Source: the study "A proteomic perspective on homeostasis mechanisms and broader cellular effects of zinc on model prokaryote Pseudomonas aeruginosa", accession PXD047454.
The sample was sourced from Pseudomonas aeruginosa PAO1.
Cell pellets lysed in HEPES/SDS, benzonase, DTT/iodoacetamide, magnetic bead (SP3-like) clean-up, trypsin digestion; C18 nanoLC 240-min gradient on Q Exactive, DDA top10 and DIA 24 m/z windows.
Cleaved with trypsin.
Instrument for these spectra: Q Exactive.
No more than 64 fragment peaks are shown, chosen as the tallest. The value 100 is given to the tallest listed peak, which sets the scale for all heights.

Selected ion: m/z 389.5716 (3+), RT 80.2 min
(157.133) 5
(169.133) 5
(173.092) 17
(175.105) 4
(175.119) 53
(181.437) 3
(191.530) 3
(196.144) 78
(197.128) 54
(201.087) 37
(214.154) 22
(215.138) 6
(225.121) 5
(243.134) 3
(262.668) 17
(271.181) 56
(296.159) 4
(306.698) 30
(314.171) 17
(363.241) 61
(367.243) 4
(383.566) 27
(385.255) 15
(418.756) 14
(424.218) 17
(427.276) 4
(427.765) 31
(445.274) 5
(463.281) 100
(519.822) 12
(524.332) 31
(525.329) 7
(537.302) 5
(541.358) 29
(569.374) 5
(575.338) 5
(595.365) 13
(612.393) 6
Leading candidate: QIAELAPLRR [confident, 99%]
Modified residues: none
Theoretical neutral mass: 1165.6931 Da
Precursor mass error: -0.1 ppm
Share of listed intensity explained: 77%
Organism: Pseudomonas aeruginosa
Precursor neutral mass: 1165.693 Da
Order taken from the database: P7-R9
Matched peaks:
y1	175.119
y4	541.358
y4++	271.181
y5	612.393
y5++	306.698
y6++	363.241
y7++	427.765
y8++	463.281
y9++	519.822
y3-NH3	427.276
y4-NH3	524.332
y4-NH3++	262.668
y5-NH3	595.365
y7-H2O++	418.756
b2-NH3	225.121
b3-NH3	296.159
b4-H2O	424.218
b5-H2O	537.302
a2	214.154
prec-H2O+++	383.566
AE-CO internal	173.092
AE internal	201.087
EL-CO internal	215.138
EL internal	243.134
IAE internal	314.171
PLR internal	367.243